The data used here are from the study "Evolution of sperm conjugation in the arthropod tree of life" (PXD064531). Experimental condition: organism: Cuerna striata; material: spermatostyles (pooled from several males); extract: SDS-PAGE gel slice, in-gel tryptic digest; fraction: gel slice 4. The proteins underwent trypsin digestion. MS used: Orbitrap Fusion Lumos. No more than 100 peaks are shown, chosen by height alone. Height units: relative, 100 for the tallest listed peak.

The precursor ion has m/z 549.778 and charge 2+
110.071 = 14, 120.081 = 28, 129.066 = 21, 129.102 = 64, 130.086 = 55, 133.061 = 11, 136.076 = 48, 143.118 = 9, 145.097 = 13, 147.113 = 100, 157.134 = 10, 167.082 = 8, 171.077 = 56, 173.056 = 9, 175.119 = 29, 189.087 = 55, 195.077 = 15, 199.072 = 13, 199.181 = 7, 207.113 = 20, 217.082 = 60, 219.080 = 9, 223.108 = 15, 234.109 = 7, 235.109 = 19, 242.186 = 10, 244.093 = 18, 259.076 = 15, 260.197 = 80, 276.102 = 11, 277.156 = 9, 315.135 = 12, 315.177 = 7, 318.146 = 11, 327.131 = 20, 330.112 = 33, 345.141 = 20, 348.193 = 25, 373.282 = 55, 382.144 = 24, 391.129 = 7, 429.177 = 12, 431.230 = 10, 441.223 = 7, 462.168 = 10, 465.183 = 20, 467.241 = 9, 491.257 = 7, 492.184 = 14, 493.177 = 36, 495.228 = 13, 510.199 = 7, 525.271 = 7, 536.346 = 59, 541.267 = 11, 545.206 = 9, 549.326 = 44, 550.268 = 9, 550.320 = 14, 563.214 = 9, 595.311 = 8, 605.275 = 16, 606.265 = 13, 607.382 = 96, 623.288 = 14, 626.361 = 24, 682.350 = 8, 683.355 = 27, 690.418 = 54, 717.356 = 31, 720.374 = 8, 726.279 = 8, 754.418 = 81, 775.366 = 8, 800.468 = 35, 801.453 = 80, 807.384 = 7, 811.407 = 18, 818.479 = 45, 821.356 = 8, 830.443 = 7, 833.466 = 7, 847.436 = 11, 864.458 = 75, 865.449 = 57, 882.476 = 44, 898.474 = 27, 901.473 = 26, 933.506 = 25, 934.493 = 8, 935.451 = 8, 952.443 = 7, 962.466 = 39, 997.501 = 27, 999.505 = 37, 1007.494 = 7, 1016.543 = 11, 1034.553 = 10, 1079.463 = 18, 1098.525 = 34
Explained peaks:
y1-H2O: 129.102
y1-NH3: 130.086
immonium Y: 136.076
y1: 147.113
a2: 189.087
b2-H2O: 199.072
b2: 217.082
y2-H2O: 242.186
y2: 260.197
b3-H2O: 327.131
b3: 345.141
int. AYL: 348.193
y3: 373.282
int. M(ox)AY: 382.144
int. DQM(ox): 391.129
int. DQM(ox)A: 462.168
int. M(ox)AYL: 495.228
int. QM(ox)AY: 510.199
y4: 536.346
prec-NH3 2+: 541.267
b5-H2O: 545.206
b5: 563.214
y5: 607.382
y6-CH4SO: 690.418
b6: 726.279
y6: 754.418
b7-CH4SO: 775.366
y7-CH4SO: 818.479
b7-H2O: 821.356
y7-NH3: 865.449
y7: 882.476
y8-CH4SO: 933.506
b8: 952.443
y8: 997.501
ID: TDQM(ox)AYLLK
Estimated confidence: very high
Molecular formula: C48H79N11O16S; Intensity explained: 50%; Cleavages seen: 8 of 8; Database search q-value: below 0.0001; Observed mass: 1097.541 Da; Order taken from the database: none